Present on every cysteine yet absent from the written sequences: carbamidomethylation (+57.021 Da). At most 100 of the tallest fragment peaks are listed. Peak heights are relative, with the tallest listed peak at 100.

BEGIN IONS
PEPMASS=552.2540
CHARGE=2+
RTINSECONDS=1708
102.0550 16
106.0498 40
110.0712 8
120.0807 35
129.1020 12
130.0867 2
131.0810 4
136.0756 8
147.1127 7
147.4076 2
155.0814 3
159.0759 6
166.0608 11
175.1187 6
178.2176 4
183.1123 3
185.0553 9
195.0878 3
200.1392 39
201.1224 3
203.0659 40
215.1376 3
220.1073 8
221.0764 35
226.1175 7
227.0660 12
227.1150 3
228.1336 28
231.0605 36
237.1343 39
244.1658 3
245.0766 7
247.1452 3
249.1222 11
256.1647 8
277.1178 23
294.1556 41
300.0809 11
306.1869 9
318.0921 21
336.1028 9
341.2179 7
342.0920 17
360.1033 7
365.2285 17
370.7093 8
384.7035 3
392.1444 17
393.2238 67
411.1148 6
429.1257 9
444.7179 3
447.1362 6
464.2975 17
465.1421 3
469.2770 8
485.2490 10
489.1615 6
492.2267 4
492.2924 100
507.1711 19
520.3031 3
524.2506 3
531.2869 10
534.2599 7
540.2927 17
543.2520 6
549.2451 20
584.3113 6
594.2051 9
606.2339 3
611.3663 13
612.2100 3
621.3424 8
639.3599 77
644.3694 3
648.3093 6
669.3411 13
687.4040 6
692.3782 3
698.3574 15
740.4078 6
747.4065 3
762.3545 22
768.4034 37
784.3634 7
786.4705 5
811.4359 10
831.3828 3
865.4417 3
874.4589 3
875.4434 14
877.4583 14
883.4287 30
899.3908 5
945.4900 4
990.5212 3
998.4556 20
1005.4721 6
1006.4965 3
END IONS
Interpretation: VHGVVFEDDS
Certainty: 99%
Alternatives: none found
Formula: C48H70N12O18
Precursor error: +0.3 ppm
Explained intensity: 64%
Backbone bonds with an ion: 8 of 9
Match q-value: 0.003
Measured neutral mass: 1102.493 Da
Ions assigned: y1 +S (106.0498); y2 +D (221.0764); y3 +D (336.1028); y4 +E (465.1421); y5 +F (612.2100); b2 +VH (237.1343); b3 +G (294.1556); b4 +V (393.2238); b5 +V (492.2924); b6 +F (639.3599); b7 +E (768.4034); b7^2+ (384.7035); b8 +D (883.4287); b9 +D (998.4556); y2-H2O (203.0659); y3-H2O (318.0921); y4-H2O (447.1362); y5-H2O (594.2051); a4 (365.2285); a5 (464.2975); a6 (611.3663); a7 (740.4078); parent-H2O^2+ (543.2520); internal-HG (195.0878); internal-ED-H2O (227.0660); internal-DD (231.0605); internal-ED (245.0766); internal-VF (247.1452); internal-FE-CO (249.1222); internal-GVV (256.1647); internal-FE (277.1178); internal-EDD-H2O (342.0920); internal-EDD (360.1033); internal-FED (392.1444); internal-FEDD (507.1711); E immonium (102.0550); H immonium (110.0712); F immonium (120.0807)

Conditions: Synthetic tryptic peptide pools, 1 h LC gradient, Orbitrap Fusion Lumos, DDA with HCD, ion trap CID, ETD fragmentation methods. Conditions of this sample: run type: standard; material: synthetic tryptic peptide pool. Which fragmentation method? HCD. The peptides are synthetic standards.